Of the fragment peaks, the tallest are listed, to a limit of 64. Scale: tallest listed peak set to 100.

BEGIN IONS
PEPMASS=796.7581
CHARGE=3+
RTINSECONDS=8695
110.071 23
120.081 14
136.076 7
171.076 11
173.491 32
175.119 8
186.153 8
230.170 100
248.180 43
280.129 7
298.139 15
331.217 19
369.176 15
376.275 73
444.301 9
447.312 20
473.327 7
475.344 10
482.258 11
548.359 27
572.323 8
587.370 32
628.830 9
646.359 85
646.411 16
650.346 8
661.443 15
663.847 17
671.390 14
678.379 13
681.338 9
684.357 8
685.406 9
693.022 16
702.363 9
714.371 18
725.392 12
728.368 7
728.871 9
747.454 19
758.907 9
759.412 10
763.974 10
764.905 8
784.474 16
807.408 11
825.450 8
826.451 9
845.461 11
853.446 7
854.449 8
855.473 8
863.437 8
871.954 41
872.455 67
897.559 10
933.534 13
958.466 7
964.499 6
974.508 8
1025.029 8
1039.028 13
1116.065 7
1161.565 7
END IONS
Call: [TMT6plex]-TLSDPELFH[Carbamidomethyl]EWTGNVK[TMT6plex] (confidence 90%)
Molecular formula: C103[13C]8H168N24[15N]2O32
Calculated mass: 2387.2527 Da
Mass error: -0.1 ppm
Explained intensity: 53%
Bonds covered: 12 of 15
Identified fragments:
230.170 tag ion
646.359 b4
376.275 y1
872.455 b6
871.954 y12^2
110.071 Imm-H
747.454 y5
331.217 b1
663.847 b9^2
646.411 y4
120.081 Imm-F
933.534 y6
475.344 y2
759.412 y10^2 M+1
444.301 b2
728.871 b10^2 M+1
702.363 y9^2
681.338 PELFH[Carbamidomethyl] internal
758.907 y10^2
628.830 y8^2
863.437 y12-NH3^2
854.449 b6-H2O
728.368 b10^2

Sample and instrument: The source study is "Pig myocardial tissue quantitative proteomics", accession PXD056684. organism=Sus scrofa domesticus. Recorded for this sample: strain: Large White; material: myocardial tissue. Proteolytic enzyme: trypsin. Mass spectrometer: Orbitrap Fusion. Fragmentation method: HCD.